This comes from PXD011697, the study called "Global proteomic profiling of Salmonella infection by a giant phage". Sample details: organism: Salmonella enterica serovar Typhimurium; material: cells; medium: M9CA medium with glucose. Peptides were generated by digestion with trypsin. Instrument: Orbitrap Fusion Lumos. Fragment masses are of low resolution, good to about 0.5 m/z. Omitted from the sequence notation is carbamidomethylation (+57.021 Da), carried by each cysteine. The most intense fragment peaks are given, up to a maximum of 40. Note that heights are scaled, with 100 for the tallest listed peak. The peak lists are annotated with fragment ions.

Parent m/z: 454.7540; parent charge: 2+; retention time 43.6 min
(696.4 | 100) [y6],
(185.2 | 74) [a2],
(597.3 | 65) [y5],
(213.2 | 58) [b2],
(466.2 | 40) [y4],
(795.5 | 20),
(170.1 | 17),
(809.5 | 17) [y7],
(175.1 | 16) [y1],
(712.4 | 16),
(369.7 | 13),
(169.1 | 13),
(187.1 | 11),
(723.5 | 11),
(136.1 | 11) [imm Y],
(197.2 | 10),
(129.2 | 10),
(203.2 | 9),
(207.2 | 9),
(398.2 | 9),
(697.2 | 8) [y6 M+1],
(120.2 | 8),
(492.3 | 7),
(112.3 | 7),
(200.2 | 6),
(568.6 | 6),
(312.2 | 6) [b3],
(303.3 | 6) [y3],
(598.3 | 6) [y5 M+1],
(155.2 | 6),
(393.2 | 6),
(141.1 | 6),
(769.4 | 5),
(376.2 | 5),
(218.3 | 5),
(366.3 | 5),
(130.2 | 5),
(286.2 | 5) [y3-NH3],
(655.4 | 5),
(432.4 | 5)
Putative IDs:
1. VLVMYAGR: 99%
Chemical formula: C41H69N11O10S; Calculated monoisotopic mass: 907.4950 Da; Precursor mass error: -1.7 ppm; Cleavages seen: 6 of 7; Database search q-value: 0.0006; Precursor neutral mass: 907.493 Da; Stretches of unproven order: A6-G7